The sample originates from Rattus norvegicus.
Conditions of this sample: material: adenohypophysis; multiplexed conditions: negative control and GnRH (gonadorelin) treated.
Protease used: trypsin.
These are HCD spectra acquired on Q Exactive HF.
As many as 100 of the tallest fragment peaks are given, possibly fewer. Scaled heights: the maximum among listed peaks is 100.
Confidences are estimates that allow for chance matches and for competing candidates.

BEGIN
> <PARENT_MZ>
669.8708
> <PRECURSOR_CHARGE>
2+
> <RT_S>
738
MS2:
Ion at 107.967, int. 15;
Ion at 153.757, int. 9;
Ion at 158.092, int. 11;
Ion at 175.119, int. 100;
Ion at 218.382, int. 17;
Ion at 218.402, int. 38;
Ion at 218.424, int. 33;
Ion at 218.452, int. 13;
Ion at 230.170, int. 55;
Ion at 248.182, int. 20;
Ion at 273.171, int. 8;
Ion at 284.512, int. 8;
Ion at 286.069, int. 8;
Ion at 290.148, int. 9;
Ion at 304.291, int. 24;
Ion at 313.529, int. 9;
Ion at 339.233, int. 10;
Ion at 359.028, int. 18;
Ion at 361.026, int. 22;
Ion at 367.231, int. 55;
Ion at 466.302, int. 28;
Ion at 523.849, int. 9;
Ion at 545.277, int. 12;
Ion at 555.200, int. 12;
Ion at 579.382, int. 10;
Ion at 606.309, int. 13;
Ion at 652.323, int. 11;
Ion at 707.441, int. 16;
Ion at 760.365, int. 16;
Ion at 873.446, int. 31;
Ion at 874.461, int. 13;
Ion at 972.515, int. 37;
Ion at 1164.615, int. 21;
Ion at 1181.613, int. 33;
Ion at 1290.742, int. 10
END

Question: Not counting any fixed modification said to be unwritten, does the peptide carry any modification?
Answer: Yes. Modification list: a TMT 6/10/11-plex tag on the N-terminus.

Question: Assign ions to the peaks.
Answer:
| m/z | ion |
|---|---|
| 175.119 | y1 +R |
| 290.148 | y2 +D |
| 545.277 | y5 +PSA |
| 760.365 | y7 +QS |
| 873.446 | y8 +I |
| 972.515 | y9 +V |
| 367.231 | b1 +(+229.16)-H |
| 466.302 | b2 +V |
| 579.382 | b3 +I |
| 707.441 | b4 +Q |
| 1164.615 | b9 |
| 158.092 | y1-NH3 |
| 339.233 | a1 |
| 230.170 | cleaved tag |

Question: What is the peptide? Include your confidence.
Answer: (+229.16)-HVIQSPSADR
Reliability: 0.99
Alternatives: none